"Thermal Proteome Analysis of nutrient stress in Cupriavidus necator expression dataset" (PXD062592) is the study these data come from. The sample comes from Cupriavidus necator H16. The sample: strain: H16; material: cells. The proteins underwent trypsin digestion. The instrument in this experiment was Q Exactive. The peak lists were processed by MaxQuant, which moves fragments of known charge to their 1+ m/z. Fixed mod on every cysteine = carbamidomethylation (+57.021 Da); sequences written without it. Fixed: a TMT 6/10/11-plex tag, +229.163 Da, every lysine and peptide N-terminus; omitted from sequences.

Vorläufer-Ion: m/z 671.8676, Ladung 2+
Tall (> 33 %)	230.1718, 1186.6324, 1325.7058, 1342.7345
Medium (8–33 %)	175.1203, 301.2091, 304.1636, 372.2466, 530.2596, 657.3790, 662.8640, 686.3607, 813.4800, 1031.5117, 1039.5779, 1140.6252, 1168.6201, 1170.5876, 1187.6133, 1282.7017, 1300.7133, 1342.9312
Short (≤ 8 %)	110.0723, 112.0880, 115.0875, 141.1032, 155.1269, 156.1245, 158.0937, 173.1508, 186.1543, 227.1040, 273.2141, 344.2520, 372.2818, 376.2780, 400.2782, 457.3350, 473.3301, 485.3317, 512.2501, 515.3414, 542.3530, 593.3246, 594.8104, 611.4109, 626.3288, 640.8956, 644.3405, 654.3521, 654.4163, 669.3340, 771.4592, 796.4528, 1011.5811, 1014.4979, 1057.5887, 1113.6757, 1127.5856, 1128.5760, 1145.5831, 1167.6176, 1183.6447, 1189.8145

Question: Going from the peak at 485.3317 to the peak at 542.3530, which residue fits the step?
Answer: Observed difference: 57.0213. Matching residue: glycine (G). Residue mass: 57.0215.

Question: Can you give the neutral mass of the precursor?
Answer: Neutral mass = 2 × (m/z − 1.00728) = 1341.721 Da.

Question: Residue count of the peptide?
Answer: 10 amino acid residues.

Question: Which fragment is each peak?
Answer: y1 +R at 175.1203; y2 +E at 304.1636; y4 +PE at 530.2596; y5 +R at 686.3607; b1 +A at 301.2091; b2 +A at 372.2466; b3 +L at 485.3317; b4 +G at 542.3530; b5 +D at 657.3790; b6 +R at 813.4800; b8 +PE at 1039.5779; b9 +E at 1168.6201; y1-NH3 at 158.0937; y4-H2O at 512.2501; y5-NH3 at 669.3340; b6-NH3 at 796.4528; a1 at 273.2141; a2 at 344.2520; a3 at 457.3350; a8 at 1011.5811; a9 at 1140.6252; precursor-H2O++ at 662.8640; precursor at 1342.7345; imm. R-NH3 at 112.0880; whole tag at 230.1718

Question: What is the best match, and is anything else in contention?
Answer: AALGDRPEER (prob. 0.99)

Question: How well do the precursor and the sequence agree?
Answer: With a calculated m/z of 671.8675, the error comes to +0.2 ppm.

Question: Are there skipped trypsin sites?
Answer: Zero.

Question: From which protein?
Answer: Dihydrolipoyllysine-residue succinyltransferase component of 2-oxoglutarate dehydrogenase complex (sucB, P52993), residues 180 to 189.